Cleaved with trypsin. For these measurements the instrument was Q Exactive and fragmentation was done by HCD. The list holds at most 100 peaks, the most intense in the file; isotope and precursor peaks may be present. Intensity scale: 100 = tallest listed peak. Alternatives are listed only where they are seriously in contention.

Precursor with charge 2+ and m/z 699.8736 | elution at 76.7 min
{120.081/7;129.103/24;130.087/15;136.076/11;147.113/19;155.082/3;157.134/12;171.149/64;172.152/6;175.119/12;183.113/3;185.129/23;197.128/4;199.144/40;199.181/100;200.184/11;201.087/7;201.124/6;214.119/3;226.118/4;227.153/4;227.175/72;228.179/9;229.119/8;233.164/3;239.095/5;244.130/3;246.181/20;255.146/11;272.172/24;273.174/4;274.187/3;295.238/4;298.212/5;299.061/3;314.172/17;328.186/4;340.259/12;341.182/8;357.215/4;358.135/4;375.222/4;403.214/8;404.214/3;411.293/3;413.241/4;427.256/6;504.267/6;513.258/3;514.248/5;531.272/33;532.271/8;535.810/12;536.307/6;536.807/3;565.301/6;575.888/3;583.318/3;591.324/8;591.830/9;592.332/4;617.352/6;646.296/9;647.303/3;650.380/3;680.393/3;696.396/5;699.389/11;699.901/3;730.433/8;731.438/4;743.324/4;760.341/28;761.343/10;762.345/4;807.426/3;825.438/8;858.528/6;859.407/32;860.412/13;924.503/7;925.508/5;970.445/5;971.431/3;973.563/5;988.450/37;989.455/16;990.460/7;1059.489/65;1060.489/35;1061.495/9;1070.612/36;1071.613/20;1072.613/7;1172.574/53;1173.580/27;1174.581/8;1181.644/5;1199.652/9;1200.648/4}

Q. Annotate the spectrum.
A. 175.119 [y1], 272.172 [y2], 403.214 [y3], 531.272 [y4], 646.296 [y5], 760.341 [y6], 859.407 [y7], 988.450 [y8], 1059.489 [y9], 1172.574 [y10], 227.175 [b2], 340.259 [b3], 411.293 [b4], 255.146 [y2-17], 513.258 [y4-18], 514.248 [y4-17], 970.445 [y8-18], 971.431 [y8-17], 199.181 [a2], 157.134 [internal-IA-28], 185.129 [internal-IA], 201.087 [internal-AE], 201.124 [internal-EV-28], 214.119 [internal-VN], 229.119 [internal-EV], 298.212 [internal-IIA], 314.172 [internal-IAE], 358.135 [internal-NDQ], 413.241 [internal-IAEV], 427.256 [internal-IIAE], 200.184 [a2 M+1], 228.179 [b2 M+1], 273.174 [y2 M+1], 404.214 [y3 M+1], 532.271 [y4 M+1], 647.303 [y5 M+1], 761.343 [y6 M+1], 762.345 [y6 M+2], 860.412 [y7 M+1], 989.455 [y8 M+1], 990.460 [y8 M+2], 1060.489 [y9 M+1], 1061.495 [y9 M+2], 1173.580 [y10 M+1], 1174.581 [y10 M+2]

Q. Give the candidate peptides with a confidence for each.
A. LIIAEVNDQMPR (prob. 0.99)

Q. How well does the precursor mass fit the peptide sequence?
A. The mass error is -0.7 ppm, as the calculated m/z is 699.8741.

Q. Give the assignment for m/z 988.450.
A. Identity of m/z 988.450: y8 - the last 8 residues (EVNDQMPR), charge 1+.